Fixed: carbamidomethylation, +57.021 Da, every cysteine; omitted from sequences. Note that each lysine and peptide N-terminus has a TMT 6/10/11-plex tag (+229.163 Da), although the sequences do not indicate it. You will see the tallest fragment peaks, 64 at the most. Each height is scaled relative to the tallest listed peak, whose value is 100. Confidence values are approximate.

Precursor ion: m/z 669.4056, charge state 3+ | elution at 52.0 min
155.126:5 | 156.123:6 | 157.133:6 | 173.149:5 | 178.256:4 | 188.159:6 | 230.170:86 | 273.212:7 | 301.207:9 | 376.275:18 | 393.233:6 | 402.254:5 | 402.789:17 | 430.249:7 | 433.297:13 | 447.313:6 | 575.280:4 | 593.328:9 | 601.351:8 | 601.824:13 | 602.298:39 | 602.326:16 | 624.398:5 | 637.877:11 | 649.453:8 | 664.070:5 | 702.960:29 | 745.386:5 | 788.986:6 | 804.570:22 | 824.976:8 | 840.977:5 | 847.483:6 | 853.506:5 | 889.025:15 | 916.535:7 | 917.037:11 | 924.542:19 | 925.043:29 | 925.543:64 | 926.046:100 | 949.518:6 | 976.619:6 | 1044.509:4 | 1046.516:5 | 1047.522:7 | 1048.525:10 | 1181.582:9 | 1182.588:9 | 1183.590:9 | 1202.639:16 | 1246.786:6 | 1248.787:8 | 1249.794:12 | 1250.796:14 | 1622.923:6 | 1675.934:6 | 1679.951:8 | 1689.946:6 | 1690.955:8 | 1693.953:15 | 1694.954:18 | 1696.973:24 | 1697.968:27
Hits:
1. AEGDAKGDKAK - 0.99
Modifications: only the fixed ones | Molecular formula: C76[13C]16H156N18[15N]4O26 | Mass error: -1.5 ppm | Share of listed intensity explained: 35% | Cleavages seen: 7 of 10 | Neutral mass: 2005.195 Da | Order taken from the database: G3-D4, A5-K6, G7-D8
Annotated peaks:
230.170  cleaved tag
273.212  a1
301.207  b1
376.275  y1
402.254  a2
402.789  y3++
430.249  b2
447.313  y2
601.351  int GDAK
601.824  b8++
602.298  b4
602.326  b8++ M+1
702.960  y7++
788.986  y9++
804.570  y3
853.506  y10++
976.619  y5
1202.639  b8

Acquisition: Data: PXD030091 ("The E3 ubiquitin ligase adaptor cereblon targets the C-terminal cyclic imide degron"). Species listed for the study: Homo sapiens and Bos taurus. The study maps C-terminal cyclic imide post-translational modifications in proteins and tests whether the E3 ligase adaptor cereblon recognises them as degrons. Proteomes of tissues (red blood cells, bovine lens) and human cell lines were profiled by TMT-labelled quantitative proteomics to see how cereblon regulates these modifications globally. Sample conditions: strain: MM.1S; material: cells. The proteins underwent trypsin digestion. Measured on Orbitrap Fusion Lumos (HCD).